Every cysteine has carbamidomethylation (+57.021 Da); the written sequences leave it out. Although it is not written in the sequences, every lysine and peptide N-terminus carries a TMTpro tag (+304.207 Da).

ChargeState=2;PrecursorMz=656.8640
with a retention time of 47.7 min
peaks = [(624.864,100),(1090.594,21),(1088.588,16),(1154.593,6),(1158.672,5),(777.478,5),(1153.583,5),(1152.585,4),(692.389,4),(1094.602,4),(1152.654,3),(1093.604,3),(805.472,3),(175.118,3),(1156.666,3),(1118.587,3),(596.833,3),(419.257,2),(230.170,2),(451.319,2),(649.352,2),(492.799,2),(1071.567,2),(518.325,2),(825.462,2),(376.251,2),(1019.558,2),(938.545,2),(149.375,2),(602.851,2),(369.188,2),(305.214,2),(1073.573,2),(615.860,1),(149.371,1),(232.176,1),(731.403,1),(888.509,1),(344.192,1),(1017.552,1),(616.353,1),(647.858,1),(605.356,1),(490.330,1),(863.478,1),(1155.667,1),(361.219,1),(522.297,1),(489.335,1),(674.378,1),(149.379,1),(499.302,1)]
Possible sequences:
- NVSSIM(ox)SVR [probable]
Modifications: oxidation on M6
Intensity explained: 54%
Bonds covered: 7 of 8
From protein: Carbonyl reductase [NADPH] 1 (CBR1, P16152)
Observed mass: 1311.713 Da
Specificity: one end was not made by the enzyme
Assignments: y1 175.12, tag ion 305.21, y3-NH3 344.19, y3 361.22, b1 419.26, a2 490.33, b2 518.33, b3 605.36, precursor-CH4SO^2 624.86, precursor-H2O^2 647.86, b4-H2O 674.38, b4 692.39, y7-CH4SO 731.40, a5 777.48, b5 805.47, b6-CH4SO 888.51

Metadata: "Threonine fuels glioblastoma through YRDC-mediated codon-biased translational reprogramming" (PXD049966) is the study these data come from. Taxon: Homo sapiens. The digest was prepared with trypsin. Run on Orbitrap Fusion Lumos, fragmented with HCD.